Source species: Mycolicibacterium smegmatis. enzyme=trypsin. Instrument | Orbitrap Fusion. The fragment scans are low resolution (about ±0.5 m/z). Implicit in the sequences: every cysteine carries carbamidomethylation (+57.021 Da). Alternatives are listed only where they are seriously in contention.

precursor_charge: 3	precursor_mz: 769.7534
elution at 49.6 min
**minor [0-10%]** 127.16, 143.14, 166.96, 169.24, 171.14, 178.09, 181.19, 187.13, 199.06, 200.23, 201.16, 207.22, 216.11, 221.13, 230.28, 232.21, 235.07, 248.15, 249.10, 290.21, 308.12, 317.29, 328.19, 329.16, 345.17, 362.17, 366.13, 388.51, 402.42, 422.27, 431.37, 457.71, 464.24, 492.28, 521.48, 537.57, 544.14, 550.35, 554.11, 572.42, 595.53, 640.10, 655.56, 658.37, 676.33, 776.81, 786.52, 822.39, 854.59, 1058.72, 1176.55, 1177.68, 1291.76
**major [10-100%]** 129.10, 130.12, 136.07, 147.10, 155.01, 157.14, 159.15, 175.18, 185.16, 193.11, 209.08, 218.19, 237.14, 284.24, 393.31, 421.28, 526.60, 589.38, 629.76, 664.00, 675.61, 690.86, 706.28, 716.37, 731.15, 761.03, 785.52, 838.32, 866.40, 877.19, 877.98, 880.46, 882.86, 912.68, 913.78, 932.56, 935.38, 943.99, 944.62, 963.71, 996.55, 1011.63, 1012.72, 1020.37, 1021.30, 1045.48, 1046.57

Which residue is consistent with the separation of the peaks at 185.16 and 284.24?
They sit 99.08 apart, and that matches valine (V) (residue mass 99.07).

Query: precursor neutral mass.
2306.238 Da [(m/z − 1.00728) × 3].

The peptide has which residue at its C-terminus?
Lysine, symbol K.

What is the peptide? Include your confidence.
LAVHPDAYIRPSPTSGTLGGVAK 99%

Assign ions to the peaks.
943.99 (y19(2+)) | 421.28 (b4) | 129.10 (y1-H2O) | 147.10 (y1) | 393.31 (a4) | 218.19 (y2) | 675.61 (y20(3+)) | 838.32 (y17(2+)) | 185.16 (b2) | 1045.48 (b21(2+)) | 1012.72 (y20(2+)) | 159.15 (y3(2+)) | 284.24 (b3) | 882.86 (b17(2+)) | 157.14 (a2) | 136.07 (immonium Y) | 431.37 (y5) | 317.29 (y3) | 200.23 (y2-H2O) | 655.56 (y14-H2O(2+)) | 422.27 (b4+i)

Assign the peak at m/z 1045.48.
The ion observed at m/z 1045.48 is b21(2+). It represents the first 21 residues (LAVHPDAYIRPSPTSGTLGGV), charge 2+.

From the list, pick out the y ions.
y1, y2, y3, y5, y17, y19 and y20.